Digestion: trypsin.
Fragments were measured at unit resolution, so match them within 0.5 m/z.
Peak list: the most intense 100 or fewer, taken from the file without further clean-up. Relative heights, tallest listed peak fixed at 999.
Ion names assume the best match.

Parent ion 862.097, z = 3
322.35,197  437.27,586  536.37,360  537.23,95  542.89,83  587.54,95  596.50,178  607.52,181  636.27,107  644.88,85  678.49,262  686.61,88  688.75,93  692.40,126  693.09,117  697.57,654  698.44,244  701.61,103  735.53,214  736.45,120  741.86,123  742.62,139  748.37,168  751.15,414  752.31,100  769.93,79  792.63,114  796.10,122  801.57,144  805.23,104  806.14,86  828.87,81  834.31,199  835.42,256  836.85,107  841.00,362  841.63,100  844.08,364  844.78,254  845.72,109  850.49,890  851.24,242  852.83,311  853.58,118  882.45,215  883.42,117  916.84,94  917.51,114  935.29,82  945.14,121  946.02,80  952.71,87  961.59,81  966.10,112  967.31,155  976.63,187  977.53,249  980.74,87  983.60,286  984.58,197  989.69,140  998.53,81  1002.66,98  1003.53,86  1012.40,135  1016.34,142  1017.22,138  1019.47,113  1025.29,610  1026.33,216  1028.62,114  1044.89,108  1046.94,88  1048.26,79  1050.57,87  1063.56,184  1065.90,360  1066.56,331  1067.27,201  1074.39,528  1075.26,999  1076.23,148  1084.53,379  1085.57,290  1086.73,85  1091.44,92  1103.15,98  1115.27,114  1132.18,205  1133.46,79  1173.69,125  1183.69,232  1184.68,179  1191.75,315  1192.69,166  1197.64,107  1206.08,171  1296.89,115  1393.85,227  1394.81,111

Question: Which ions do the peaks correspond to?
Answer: y2 +M(ox)R (322.35) | y3 +D (437.27) | y4 +V (536.37) | y5 +A (607.52) | y6 +Q (735.53) | y7 +M(ox) (882.45) | y8 +T (983.60) | y9 +T (1084.53) | y10 +V (1183.69) | y12 +PI (1393.85) | y12²⁺ (697.57) | y14²⁺ +NT (805.23) | y20²⁺ (1103.15) | b9 (976.63) | b11 +NT (1191.75) | b11²⁺ (596.50) | b12²⁺ +P (644.88) | b13²⁺ +I (701.61) | b14²⁺ +V (751.15) | b15²⁺ +T (801.57) | b18²⁺ +TM(ox)Q (989.69) | b19²⁺ +A (1025.29) | b20²⁺ +V (1074.39) | b21²⁺ +D (1132.18) | b11-H2O (1173.69) | b20-H2O²⁺ (1065.90) | b15-H2O²⁺ or b7 (792.63) | y4 isotope (537.23) | y6 isotope (736.45) | y7 isotope (883.42) | y8 isotope (984.58) | y9 isotope (1085.57) | y10 isotope (1184.68) | b11 isotope (1192.69) | y12 isotope (1394.81)

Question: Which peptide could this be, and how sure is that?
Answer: ELHISDPAINTPIVTTM(ox)QAVDM(ox)R, 0.99

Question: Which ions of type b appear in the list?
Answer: b9, b11, b12, b13, b14, b15, b18, b19, b20 and b21.

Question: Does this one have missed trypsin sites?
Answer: Missed cleavages: none.